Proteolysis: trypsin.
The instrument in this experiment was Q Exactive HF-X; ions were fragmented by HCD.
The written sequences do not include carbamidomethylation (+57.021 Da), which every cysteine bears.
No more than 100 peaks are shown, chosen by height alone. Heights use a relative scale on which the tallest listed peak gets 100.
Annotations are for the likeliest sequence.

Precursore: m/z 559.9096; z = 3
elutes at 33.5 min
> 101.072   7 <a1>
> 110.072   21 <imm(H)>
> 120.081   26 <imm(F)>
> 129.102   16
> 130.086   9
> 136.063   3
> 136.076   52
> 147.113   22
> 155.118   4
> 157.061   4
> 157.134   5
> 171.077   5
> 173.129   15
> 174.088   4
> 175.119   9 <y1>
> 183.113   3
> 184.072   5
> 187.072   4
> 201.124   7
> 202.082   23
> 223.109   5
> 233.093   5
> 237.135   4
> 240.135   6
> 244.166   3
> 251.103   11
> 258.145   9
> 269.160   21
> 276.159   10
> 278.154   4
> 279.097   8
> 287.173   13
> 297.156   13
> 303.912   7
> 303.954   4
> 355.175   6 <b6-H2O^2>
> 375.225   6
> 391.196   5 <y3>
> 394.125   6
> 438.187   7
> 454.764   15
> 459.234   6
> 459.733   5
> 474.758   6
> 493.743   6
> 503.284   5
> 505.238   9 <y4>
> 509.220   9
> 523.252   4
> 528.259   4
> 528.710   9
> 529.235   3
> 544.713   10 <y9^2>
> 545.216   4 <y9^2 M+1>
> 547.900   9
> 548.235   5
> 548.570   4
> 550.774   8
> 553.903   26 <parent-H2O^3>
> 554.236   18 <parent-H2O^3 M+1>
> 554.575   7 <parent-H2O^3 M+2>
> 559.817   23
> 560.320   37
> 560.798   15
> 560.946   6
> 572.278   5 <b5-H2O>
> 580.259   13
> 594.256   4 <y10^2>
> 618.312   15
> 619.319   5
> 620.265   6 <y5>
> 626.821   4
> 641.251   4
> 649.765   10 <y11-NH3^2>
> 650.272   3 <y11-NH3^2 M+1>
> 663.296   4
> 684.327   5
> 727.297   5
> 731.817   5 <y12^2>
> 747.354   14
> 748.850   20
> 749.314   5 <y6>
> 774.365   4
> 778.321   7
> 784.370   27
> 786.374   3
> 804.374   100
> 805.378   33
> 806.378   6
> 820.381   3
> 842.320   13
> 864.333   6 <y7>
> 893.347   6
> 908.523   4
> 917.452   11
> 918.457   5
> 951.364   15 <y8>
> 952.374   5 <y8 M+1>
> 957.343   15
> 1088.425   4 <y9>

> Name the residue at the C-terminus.
Arginine, written R.

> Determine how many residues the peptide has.
Number of residues: 14.

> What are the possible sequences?
QSFQVHSDEDNSER
Confidence: almost certain, 99%
Likely interfering peptide: YDDM[+15.9949]AACMK (2+, m/z 560.71): 147.113 is y1; 278.154 is y2; 279.097 is b2; 394.125 is b3; 438.187 is y3; 509.220 is y4; 580.259 is y5; 727.297 is y6; 842.320 is y7